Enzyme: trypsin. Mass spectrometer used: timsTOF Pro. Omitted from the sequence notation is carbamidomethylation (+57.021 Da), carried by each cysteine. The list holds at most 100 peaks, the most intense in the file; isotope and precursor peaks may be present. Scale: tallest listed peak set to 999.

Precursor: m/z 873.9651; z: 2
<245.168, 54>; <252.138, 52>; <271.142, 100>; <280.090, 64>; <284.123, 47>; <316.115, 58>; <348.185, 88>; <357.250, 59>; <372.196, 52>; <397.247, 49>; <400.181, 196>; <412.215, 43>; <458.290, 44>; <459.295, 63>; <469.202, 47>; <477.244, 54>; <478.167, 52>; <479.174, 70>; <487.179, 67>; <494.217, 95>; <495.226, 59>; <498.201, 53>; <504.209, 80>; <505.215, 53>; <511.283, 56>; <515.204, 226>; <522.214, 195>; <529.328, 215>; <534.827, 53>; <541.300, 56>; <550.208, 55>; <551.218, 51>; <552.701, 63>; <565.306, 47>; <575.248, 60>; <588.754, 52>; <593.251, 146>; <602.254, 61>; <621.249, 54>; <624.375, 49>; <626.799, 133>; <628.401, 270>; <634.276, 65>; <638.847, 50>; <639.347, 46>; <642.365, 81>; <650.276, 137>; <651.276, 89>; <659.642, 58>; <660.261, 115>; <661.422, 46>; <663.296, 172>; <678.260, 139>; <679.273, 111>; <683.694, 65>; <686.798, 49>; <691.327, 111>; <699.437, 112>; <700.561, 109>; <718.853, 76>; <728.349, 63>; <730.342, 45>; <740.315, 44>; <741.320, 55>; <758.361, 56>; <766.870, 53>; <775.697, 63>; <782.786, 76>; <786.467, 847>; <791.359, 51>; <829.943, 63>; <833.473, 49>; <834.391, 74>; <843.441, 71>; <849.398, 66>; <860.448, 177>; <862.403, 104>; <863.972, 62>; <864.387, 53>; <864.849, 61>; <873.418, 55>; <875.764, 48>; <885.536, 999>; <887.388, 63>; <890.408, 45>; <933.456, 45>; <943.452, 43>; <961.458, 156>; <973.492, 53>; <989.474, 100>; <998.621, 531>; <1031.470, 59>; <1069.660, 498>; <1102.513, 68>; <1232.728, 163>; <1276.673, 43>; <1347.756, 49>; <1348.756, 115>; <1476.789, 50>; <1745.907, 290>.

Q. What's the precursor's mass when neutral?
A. 1745.916 Da, the result of (m/z minus 1.00728) times 2.

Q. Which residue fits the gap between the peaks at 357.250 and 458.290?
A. gap=101.040; residue=threonine (T); residue mass=101.048

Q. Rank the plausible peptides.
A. AQAEDYALVSAVATLPK
Certainty: 0.99
Close rivals: none

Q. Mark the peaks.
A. 357.250 y3 | 458.290 y4 | 529.328 y5 | 628.401 y6 | 699.437 y7 | 786.467 y8 | 885.536 y9 | 998.621 y10 | 1069.660 y11 | 1232.728 y12 | 1347.756 y13 | 1476.789 y14 | 271.142 b3 | 400.181 b4 | 515.204 b5 | 678.260 b6 | 862.403 b8 | 961.458 b9 | 829.943 y16-NH3^2 | 660.261 b6-H2O | 943.452 b9-H2O | 1031.470 b10-NH3 | 1102.513 b11-NH3 | 650.276 a6 | 834.391 a8 | 316.115 AED internal | 479.174 AEDY internal | 651.276 a6+i

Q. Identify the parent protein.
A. Methionine--tRNA ligase, mitochondrial (MARS2, A6H7E1), residues 442 to 458.

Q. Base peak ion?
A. It is y9 at m/z 885.536: the last 9 residues (VSAVATLPK), charge 1+.

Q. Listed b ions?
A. b3, b4, b5, b6, b8 and b9.

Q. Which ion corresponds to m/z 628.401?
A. At m/z 628.401 the ion is y6, which denotes the last 6 residues (VATLPK), charge 1+.